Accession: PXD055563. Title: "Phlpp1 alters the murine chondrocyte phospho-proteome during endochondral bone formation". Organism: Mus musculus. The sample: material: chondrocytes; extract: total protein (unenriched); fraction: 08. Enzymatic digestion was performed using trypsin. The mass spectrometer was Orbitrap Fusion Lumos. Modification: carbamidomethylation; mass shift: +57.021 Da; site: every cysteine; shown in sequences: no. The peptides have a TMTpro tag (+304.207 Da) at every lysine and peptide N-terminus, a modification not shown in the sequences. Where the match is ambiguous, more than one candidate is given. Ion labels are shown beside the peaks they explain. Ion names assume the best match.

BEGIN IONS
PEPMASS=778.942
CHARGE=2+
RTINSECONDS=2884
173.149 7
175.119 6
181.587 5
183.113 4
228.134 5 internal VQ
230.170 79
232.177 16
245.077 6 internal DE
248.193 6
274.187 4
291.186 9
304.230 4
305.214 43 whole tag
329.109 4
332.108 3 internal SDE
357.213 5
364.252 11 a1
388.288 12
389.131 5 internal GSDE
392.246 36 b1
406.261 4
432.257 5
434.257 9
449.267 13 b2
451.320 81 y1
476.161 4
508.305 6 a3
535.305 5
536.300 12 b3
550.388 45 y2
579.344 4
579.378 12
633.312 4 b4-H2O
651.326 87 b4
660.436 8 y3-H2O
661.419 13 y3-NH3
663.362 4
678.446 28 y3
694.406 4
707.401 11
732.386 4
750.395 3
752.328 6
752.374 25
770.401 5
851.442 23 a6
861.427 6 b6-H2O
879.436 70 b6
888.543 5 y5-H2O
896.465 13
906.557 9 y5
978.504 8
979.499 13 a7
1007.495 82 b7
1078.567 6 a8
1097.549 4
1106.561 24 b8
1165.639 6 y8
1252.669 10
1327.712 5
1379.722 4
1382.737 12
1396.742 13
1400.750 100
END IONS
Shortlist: {"SGSDEVQVK": "high"}
PTMs: only the fixed ones
Chemical formula: C54[13C]14H115N13[15N]4O23
Matched intensity: 60%
Bonds covered: 7 of 8
Organism: Bos taurus
Order not shown by the fragments: E5-V6